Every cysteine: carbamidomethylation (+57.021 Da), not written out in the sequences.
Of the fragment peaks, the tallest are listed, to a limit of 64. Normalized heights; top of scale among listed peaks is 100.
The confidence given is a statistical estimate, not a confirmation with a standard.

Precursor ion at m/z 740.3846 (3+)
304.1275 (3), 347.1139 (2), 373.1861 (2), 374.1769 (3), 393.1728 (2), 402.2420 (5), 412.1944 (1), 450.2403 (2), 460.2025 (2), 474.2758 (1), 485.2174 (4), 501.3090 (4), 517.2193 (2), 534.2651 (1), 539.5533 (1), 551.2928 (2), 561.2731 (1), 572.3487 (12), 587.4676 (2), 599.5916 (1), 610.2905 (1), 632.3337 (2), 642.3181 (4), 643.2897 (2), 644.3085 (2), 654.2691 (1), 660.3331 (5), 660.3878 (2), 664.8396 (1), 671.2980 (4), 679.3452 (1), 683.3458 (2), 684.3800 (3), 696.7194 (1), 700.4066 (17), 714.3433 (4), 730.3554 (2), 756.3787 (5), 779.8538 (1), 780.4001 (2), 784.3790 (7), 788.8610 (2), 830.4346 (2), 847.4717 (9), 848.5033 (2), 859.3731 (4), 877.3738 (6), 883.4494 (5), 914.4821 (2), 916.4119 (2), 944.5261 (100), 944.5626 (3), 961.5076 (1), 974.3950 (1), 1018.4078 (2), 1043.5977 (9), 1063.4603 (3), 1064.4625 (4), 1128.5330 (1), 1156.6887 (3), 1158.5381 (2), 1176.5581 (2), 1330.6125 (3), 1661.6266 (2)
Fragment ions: y3 +VQR = 402.2420, y4 +V = 501.3090, y5 +A = 572.3487, y6 +Q = 700.4066, y7 +F = 847.4717, y8 +P = 944.5261, y9 +V = 1043.5977, y10 +L = 1156.6887, y13(2+) +GCW = 780.4001, b4 = 393.1728, b6 +PA = 561.2731, b7 +V = 660.3331, b9 +GC = 877.3738, b10 +W = 1063.4603, b11 +L = 1176.5581, y7-NH3 = 830.4346, b3-H2O = 304.1275, b7-H2O = 642.3181, b9-H2O = 859.3731, b11-H2O = 1158.5381, a7 = 632.3337, int CW = 347.1139, int PFQ = 373.1861, int CWL = 460.2025, int PAVGC = 485.2174, int GCWL = 517.2193, int PAVGCW = 671.2980
Possible identities:
  FSSAPAVGCWLVPFQAVVQR: 0.99
Mods: only the fixed ones | Monoisotopic mass: 2218.1357 Da | Precursor error: -1.7 ppm | Explained intensity: 73% | Backbone bonds with an ion: 12 of 19 | Precursor neutral mass: 2218.132 Da | Residues the ladder does not order: F1-A4, P5-A6, G8-C9, V18-R20

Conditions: Cleavage enzyme: trypsin. Source instrument: timsTOF Pro.